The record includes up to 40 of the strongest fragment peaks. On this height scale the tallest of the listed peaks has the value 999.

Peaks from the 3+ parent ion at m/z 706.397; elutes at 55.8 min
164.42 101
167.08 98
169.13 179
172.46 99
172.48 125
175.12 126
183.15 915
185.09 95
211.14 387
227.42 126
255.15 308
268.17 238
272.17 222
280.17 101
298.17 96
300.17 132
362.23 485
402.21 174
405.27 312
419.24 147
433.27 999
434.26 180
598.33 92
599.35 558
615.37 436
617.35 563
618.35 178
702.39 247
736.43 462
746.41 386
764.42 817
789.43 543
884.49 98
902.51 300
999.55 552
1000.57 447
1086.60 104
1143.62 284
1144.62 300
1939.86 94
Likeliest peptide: (+304.21)-GAPSFPLGSPLSSPVFPR [near certain, 99%]
Modified residues: an iTRAQ 8-plex tag on the N-terminus | Formula: C92[13C]7H153N24[15N]O26 | Theoretical neutral mass: 2116.1624 Da | Measured neutral mass: 2116.169 Da | Order not fixed by the main ion series: P3-S4, P6-L7, P14-V15
Peak identities:
167.08	internal PS-H2O
175.12	y1
183.15	internal PL-CO
185.09	internal PS
211.14	internal PL
255.15	y2-NH3
268.17	internal PLG
272.17	y2
298.17	internal SPL
362.23	b1
402.21	y3-NH3
405.27	a2
419.24	y3
433.27	b2
598.33	y5-NH3
599.35	b4-H2O
615.37	y5
617.35	b4
702.39	y6
736.43	a5
746.41	b5-H2O
764.42	b5
789.43	y7
884.49	y8-H2O
902.51	y8
999.55	y9
1086.60	y10
1143.62	y11
1144.62	y11 isotope

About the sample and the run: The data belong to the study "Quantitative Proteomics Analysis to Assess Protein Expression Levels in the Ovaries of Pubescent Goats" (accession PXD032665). Taxon: Capra hircus. Recorded for this sample: strain: Anhui white goat; material: ovary; itraq mix: prepubertal and pubertal ovaries. Peptides were produced with trypsin as the protease. Instrument: Q Exactive HF.